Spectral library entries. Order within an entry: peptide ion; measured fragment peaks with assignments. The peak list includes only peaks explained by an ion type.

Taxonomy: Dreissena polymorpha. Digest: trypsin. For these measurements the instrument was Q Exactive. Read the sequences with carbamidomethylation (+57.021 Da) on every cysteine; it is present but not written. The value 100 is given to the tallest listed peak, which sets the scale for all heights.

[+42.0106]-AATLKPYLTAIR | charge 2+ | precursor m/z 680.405
136.076[5] immonium Y,
145.097[4] AT-CO internal,
155.081[3] AT-H2O internal,
173.092[1] AT internal,
175.119[8] y1+,
185.092[12] b2+,
187.144[3] TL-CO internal,
197.128[2] TL-H2O internal,
215.138[2] TL internal,
233.129[1] PY-CO internal,
242.186[9] LK internal,
258.145[7] a3+,
261.123[2] PY internal,
268.129[43] b3-H2O+,
286.140[31] b3+,
359.240[1] y3+,
374.208[1] PYL internal,
381.214[12] b4-H2O+,
399.223[2] b4+,
417.247[3] y7++,
460.288[2] y4+,
475.255[1] PYLT internal,
481.296[5] y8++,
546.290[2] PYLTA internal,
573.370[2] y5+,
671.398[2] parent-H2O++,
736.431[4] y6+,
815.477[2] y7-H2O+,
833.488[100] y7+,
961.582[20] y8+,
1074.666[8] y9+,
1175.708[3] y10+
Posterior probability: 0.99

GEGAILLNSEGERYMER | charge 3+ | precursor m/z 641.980
136.076[68] immonium Y,
159.076[30] a2+,
175.119[71] y1+,
187.071[35] b2+,
199.181[18] IL-CO internal,
227.175[12] IL internal,
242.150[13] GAI internal,
244.092[40] b3+,
287.134[21] y2-NH3+,
315.130[15] b4+,
470.717[13] y7++,
598.267[10] y4+,
635.775[22] y10++,
692.320[57] y11++,
740.349[11] y12-NH3++,
748.862[100] y12++,
805.403[55] y13++,
840.919[11] y14++,
869.431[56] y15++,
1139.473[10] y9-NH3+,
1253.518[9] y10-NH3+
Posterior probability: 0.99

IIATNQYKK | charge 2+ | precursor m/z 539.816
84.045[6] immonium Q-NH3,
84.081[31] immonium K-NH3,
86.097[100] immonium L/I,
101.071[3] immonium Q,
129.102[47] y1-H2O+,
130.086[9] y1-NH3+,
147.112[12] y1+,
157.134[5] IA-CO internal,
185.128[3] IA internal,
199.180[55] a2+,
227.175[13] b2+,
243.107[3] NQ internal,
415.190[4] ATNQ internal,
438.272[5] y3+,
483.271[3] y8++,
680.366[3] y5+,
781.415[11] y6+,
852.456[46] y7+,
965.539[5] y8+
Posterior probability: 0.99

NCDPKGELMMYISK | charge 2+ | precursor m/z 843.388
129.102[78] y1-H2O+,
130.086[15] y1-NH3+,
136.076[77] immonium Y,
147.113[30] y1+,
173.128[22] IS-CO internal,
201.124[9] IS internal,
216.134[24] y2-H2O+,
226.155[40] PK internal,
234.145[100] y2+,
258.055[10] b2-NH3+,
267.117[4] MY-CO internal,
275.080[38] b2+,
276.064[5] CD internal,
295.111[5] MY internal,
347.229[30] y3+,
390.107[28] b3+,
412.218[5] PKGE internal,
510.292[21] y4+,
523.227[13] b9++,
525.303[5] PKGEL internal,
600.308[17] y10++,
641.333[16] y5+,
648.839[41] y11++,
656.345[21] PKGELM internal,
772.372[13] y6+,
786.372[6] y13++,
801.319[9] b7+,
834.878[14] parent-NH3++,
835.380[16] parent-NH3++ isotope,
914.404[19] b8+,
1028.416[9] b9-NH3+,
1045.450[36] b9+,
1054.491[5] y9-NH3+,
1071.525[44] y9+,
1176.479[32] b10+,
1296.671[49] y11+,
1339.543[18] b11+,
1452.629[4] b12+
Posterior probability: 0.99

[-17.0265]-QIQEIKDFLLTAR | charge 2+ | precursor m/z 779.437
120.081[18] immonium F,
158.092[6] y1-NH3+,
173.092[2] TA internal,
175.119[28] y1+,
197.128[23] a2+,
215.139[5] LT internal,
225.123[17] b2+,
230.114[4] QE-CO internal,
240.098[6] QE-H2O internal,
242.151[5] IQ internal,
242.186[4] IK internal,
244.131[2] KD internal,
246.156[7] y2+,
258.108[55] QE internal,
325.186[7] a3+,
330.178[5] y3-NH3+,
347.204[20] y3+,
353.182[100] b3+,
376.186[6] DFL internal,
460.287[19] y4+,
482.222[47] b4+,
482.287[6] y8++,
504.282[2] IKDF internal,
538.828[4] y9++,
573.372[15] y5+,
594.341[5] y10-H2O++,
595.308[2] b5+,
603.350[4] y10++,
658.374[2] y11-H2O++,
658.870[12] y11-NH3++,
667.380[2] y11++,
720.442[48] y6+,
770.430[5] parent-H2O++,
835.467[80] y7+,
838.432[11] b7+,
963.562[97] y8+,
985.504[4] b8+,
1076.648[33] y9+,
1187.675[2] y10-H2O+,
1205.691[19] y10+
Posterior probability: 0.99